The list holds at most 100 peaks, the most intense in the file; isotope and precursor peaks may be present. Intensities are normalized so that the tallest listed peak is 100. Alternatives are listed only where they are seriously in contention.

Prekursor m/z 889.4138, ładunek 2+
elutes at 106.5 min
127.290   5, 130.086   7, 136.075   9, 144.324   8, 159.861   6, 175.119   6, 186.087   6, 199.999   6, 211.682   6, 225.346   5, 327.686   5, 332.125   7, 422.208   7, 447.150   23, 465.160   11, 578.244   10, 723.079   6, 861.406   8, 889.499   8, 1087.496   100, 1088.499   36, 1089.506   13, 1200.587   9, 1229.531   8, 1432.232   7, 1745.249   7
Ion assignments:
y1	175.119
y8	861.406
y10	1087.496
y11	1200.587
b4	465.160
b5	578.244
b4-H2O	447.150
y10 13C	1088.499
y10 13C2	1089.506
Sequence: DDFSLIPEGVNGTEER
Conf.: probable, 90%
Formula: C75H116N20O30; Monoisotopic mass: 1776.8166 Da; Error: -2.0 ppm; Explained intensity: 66%; Backbone bonds with an ion: 5 of 15; Neutral mass: 1776.813 Da

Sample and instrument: Source species: Sparus aurata. Conditions of this sample: material: skin mucus; treatment: hypoxia. The proteins were cleaved with trypsin. Run on Q Exactive.